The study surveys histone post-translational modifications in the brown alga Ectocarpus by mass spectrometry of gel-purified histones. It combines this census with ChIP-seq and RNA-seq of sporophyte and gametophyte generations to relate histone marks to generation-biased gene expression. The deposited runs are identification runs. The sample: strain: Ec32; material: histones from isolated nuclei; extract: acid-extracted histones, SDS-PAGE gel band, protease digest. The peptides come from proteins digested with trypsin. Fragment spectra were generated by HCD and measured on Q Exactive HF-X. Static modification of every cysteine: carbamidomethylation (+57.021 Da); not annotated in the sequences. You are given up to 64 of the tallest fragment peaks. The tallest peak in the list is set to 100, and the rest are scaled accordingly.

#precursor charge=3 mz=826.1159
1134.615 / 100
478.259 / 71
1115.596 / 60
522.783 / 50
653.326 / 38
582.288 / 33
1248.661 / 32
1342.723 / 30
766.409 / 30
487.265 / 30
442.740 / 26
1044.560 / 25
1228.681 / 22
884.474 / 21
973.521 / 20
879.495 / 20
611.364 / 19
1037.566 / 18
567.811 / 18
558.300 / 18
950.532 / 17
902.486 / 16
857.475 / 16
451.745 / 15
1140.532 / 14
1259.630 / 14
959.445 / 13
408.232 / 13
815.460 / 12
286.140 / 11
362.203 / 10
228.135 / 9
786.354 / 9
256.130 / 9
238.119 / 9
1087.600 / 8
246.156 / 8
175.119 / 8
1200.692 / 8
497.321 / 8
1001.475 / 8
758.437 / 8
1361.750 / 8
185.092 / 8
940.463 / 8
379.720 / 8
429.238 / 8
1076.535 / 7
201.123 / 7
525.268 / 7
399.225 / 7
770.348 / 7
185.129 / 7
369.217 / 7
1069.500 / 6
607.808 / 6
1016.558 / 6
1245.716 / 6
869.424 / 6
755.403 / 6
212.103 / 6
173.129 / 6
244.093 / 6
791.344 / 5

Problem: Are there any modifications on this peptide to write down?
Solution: No, there is none to report.

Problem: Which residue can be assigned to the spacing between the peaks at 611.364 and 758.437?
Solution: Gap 147.073: phenylalanine (F), residue mass 147.068.

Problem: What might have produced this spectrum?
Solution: RGAIVNFGSAAALNPSALLAGYSGAK (99%)

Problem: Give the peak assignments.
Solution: 185.092 internal PS | 185.129 internal AI | 201.123 y2-NH3 | 212.103 internal NP | 228.135 internal LN | 238.119 internal PSA-H2O | 256.130 internal PSA | 362.203 y4 | 369.217 internal PSAL | 379.720 b7++ | 399.225 b8-H2O++ | 408.232 b8++ | 442.740 b9-H2O++ | 451.745 b9++ | 478.259 b10-H2O++ | 487.265 b10++ | 497.321 b5 | 522.783 b11++ | 525.268 y5 | 558.300 b12++ | 567.811 y12++ | 582.288 y6 | 611.364 b6 | 653.326 y7 | 755.403 b16-NH3++ | 758.437 b7 | 766.409 y8 | 815.460 b8 | 879.495 y9 | 884.474 b9-H2O | 902.486 b9 | 950.532 y10 | 973.521 b10 | 1016.558 a11 | 1037.566 y11 | 1044.560 b11 | 1087.600 a12 | 1115.596 b12 | 1134.615 y12 | 1200.692 a13 | 1228.681 b13 | 1248.661 y13 | 1342.723 b14 | 1361.750 y14

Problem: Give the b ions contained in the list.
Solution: b5, b6, b7, b8, b9, b10, b11, b12, b13 and b14.

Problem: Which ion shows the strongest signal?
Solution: The peak at m/z 1134.615 is the ion y12, which here means the last 12 residues (PSALLAGYSGAK), charge 1+.